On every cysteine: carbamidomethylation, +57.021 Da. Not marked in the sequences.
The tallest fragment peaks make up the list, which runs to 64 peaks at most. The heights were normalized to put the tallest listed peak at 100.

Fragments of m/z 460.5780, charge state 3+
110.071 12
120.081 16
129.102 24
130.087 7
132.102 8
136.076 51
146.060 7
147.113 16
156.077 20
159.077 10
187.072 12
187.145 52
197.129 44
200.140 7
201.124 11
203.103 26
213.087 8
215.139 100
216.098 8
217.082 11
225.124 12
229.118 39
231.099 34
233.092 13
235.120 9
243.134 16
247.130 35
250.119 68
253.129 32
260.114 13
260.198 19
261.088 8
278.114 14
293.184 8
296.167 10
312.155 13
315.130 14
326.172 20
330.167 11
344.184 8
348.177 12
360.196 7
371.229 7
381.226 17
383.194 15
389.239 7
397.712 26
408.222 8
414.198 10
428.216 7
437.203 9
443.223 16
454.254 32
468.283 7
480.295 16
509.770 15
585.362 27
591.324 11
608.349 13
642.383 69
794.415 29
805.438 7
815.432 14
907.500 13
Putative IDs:
1) ELTELGEQVKPH, 0.99
Molecular formula: C60H98N16O21 | Calculated monoisotopic mass: 1378.7092 Da | Precursor error: +2.1 ppm | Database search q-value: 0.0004 | Protein's organism: Danio rerio | Observed mass: 1378.712 Da | Peptide ends: one end was not made by the enzyme
Identified fragments:
y1 +H	156.08
y2 +P	253.13
y3 +K	381.23
y4 +V	480.30
y5 +Q	608.35
y7 +GE	794.42
y7^2	397.71
y8 +L	907.50
y8^2	454.25
b2 +EL	243.13
b3 +T	344.18
y2-H2O	235.12
y5-NH3	591.32
y5-NH3^2	296.17
y6-H2O^2	360.20
y9-H2O^2	509.77
b2-H2O	225.12
b3-H2O	326.17
a2	215.14
internal GEQ	315.13
internal GEQV	414.20
internal LGEQ	428.22
immonium H	110.07

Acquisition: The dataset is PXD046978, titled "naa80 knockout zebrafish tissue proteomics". Taxon: Danio rerio. Sample details: material: gut; genotype: wild type. The peptides come from proteins digested with trypsin. Data were collected with HCD fragmentation on Orbitrap Exploris 480.